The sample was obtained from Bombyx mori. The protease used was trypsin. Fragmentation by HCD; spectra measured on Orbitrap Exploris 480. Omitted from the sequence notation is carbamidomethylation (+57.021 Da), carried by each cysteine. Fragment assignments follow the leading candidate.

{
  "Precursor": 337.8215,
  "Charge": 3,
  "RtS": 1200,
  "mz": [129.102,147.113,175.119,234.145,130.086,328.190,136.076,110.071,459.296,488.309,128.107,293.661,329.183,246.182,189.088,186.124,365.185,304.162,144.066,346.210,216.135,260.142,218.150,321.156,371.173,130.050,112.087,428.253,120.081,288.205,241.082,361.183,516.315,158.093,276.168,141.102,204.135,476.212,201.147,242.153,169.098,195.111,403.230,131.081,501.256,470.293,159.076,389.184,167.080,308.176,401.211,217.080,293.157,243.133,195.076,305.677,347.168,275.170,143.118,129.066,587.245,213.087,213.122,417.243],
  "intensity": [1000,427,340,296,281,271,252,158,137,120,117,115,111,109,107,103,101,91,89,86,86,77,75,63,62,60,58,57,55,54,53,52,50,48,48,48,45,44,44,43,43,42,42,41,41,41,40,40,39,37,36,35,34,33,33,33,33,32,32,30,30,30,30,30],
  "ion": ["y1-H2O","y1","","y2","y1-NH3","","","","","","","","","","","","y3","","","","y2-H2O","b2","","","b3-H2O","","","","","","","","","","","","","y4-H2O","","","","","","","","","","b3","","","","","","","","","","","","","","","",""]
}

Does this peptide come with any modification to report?
No, none.

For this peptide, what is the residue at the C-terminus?
Lysine (K)

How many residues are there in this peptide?
Length: 8 residues.

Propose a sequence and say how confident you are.
KMEEEMSK
Match confidence: probable
Alternative assignments: none close

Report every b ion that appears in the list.
b2 and b3.

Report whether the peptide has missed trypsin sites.
Uncut after K1; total 1.